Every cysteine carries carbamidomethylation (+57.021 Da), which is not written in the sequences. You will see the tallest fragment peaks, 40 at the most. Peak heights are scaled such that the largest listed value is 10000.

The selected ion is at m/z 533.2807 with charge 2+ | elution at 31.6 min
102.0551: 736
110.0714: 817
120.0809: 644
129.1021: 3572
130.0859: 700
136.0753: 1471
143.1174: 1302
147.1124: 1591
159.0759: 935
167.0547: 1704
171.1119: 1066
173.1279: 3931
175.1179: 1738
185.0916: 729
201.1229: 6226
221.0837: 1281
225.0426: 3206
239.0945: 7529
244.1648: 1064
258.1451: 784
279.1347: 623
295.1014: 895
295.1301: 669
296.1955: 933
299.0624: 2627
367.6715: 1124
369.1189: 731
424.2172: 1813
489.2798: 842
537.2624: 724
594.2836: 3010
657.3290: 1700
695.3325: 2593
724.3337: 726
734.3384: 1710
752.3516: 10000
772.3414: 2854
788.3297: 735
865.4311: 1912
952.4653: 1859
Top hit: LSIGTGSTSSR (0.99)
Elemental formula: C42H76N14O18
Theoretical neutral mass: 1064.5462 Da
Mass error: +0.6 ppm
Share of listed intensity explained: 53%
Bonds covered: 7 of 10
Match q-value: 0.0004
Stretches of unproven order: S7-S10
Matched peaks: 143.1174 (internal IG-CO), 159.0759 (internal GT), 171.1119 (internal IG), 173.1279 (a2), 175.1179 (y1), 201.1229 (b2), 258.1451 (internal SIG), 296.1955 (b3-H2O), 367.6715 (y8-H2O++), 424.2172 (y9-H2O++), 537.2624 (y5), 594.2836 (y6), 695.3325 (y7), 734.3384 (y8-H2O), 752.3516 (y8), 865.4311 (y9), 952.4653 (y10)

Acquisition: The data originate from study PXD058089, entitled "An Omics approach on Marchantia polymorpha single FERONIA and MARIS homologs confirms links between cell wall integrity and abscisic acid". Origin (species): Marchantia polymorpha. enzyme=trypsin. Measured on Q Exactive Plus (HCD).